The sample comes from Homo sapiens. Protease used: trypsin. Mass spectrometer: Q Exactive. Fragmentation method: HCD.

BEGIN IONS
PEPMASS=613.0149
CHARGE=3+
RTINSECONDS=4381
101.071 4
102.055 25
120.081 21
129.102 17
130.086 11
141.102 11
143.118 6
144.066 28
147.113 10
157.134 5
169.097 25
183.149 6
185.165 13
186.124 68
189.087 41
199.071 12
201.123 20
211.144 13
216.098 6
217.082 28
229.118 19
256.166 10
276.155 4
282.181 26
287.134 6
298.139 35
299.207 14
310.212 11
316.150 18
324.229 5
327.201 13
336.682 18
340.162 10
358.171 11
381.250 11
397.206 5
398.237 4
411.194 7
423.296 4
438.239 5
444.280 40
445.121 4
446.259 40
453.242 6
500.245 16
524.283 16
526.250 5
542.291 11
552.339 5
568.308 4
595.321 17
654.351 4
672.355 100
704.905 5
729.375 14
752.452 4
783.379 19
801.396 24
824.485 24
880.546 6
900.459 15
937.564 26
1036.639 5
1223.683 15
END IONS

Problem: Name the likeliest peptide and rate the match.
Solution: DTVIK[Carbamidomethyl]PLLVEPEGLEK
Estimated probability: 90%
Could also be: none

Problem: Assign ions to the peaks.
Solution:
ion	m/z
Imm-E	102.06
y1-H2O	129.10
y1-NH3	130.09
y1	147.11
int PL-CO	183.15
a2	189.09
b2-H2O	199.07
int TV	201.12
int PL	211.14
b2	217.08
int VE	229.12
y2	276.16
b3-H2O	298.14
int IK[Carbamidomethyl]	299.21
b3	316.15
int PLL	324.23
y6^2	336.68
int PEGL	397.21
int PLLV	423.30
y4	446.26
int PEGLE	526.25
int PLLVE	552.34
y6-H2O	654.35
y6	672.36
y12^2	704.91
y7-H2O	783.38
y7	801.40
b7	824.49
y8	900.46
b8	937.56
b9	1036.64
y11	1223.68